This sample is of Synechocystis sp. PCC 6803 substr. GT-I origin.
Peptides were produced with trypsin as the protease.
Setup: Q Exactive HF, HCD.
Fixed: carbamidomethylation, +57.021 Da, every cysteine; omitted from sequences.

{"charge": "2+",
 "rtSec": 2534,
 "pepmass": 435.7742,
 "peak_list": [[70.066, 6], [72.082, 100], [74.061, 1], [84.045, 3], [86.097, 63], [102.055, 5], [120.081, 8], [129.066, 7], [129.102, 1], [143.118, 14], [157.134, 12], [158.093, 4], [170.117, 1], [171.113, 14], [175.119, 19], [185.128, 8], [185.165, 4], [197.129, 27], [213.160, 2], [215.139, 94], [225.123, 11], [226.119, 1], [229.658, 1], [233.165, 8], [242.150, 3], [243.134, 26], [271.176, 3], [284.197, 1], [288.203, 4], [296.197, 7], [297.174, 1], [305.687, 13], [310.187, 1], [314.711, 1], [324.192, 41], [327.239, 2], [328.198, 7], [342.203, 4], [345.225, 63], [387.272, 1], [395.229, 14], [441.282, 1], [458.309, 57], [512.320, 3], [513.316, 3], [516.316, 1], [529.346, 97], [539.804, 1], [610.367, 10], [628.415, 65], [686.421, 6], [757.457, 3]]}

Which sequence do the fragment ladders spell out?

For the precursor at m/z 435.7742 in charge state 2+, the neutral mass is 869.534 Da.

y ions in order from the C-terminus, measured from water plus a proton (19.018):
y1 175.119: +156.101 = R
y2 288.203: +113.084 = L/I
y3 345.225: +57.022 = G
y4 458.309: +113.084 = L/I
y5 529.346: +71.037 = A
y6 628.415: +99.069 = V
From the final y ion to the full peptide (MH+): 242.13 = a mass that would fit E + L/I, or K + N

b ladder, starting at 1.007 for a proton, read from the N-terminus:
b2 243.134: +242.127 = a mass that would fit E + L/I, or K + N
b3 342.203: +99.069 = V

Result: {242.127}VALGLR, incomplete where a mass is shown. Mass does not tell L from I, so L stands for either.

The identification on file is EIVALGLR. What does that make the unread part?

EI weighs 242.127, for the gap of 242.127.
The peptide's calculated mass is 869.533 Da.

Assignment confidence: 0.99
Peak assignments: 72.082 is imm(V); 529.346 is y5; 215.139 is a2; 628.415 is y6; 345.225 is y3; 86.097 is imm(L/I); 458.309 is y4; 324.192 is b3-H2O; 243.134 is b2; 175.119 is y1; 171.113 is int(VA); 395.229 is b4-H2O; 143.118 is int(VA-CO); 157.134 is int(AL-CO); 225.123 is b2-H2O; 185.128 is int(AL); 328.198 is y3-NH3; 102.055 is a1; 185.165 is int(IV-CO); 288.203 is y2; 158.093 is y1-NH3; 342.203 is b3; 84.045 is imm(E-H2O); 512.320 is y5-NH3; 242.150 is int(ALG); 271.176 is y2-NH3; 213.160 is int(IV); 441.282 is y4-NH3; 284.197 is int(IVA); 229.658 is y4++; 314.711 is y6++